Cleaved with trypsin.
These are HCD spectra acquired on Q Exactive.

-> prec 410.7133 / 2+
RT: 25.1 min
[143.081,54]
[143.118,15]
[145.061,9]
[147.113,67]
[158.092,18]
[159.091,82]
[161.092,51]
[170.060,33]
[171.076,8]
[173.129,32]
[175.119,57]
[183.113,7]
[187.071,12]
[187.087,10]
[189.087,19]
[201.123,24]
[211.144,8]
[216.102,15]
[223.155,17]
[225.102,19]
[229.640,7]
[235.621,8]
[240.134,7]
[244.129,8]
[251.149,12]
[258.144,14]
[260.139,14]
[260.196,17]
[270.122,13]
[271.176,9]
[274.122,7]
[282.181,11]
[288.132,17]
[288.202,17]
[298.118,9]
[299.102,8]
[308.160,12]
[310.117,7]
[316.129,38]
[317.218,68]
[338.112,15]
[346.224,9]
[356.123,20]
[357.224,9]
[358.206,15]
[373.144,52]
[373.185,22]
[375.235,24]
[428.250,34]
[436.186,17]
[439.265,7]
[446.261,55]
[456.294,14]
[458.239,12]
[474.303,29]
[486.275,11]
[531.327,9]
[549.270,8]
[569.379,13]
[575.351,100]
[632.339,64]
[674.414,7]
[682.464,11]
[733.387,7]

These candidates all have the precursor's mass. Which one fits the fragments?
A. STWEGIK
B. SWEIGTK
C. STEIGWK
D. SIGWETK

STWEGIK, choice A.

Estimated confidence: confident, 99%
Fragment matches:
ion	m/z
y1	147.11
immonium W	159.09
a2	161.09
b2-H2O	171.08
b2	189.09
y2	260.20
y5-NH3²⁺	308.16
y3	317.22
y4-H2O	428.25
y4	446.26
y5	632.34
y6	733.39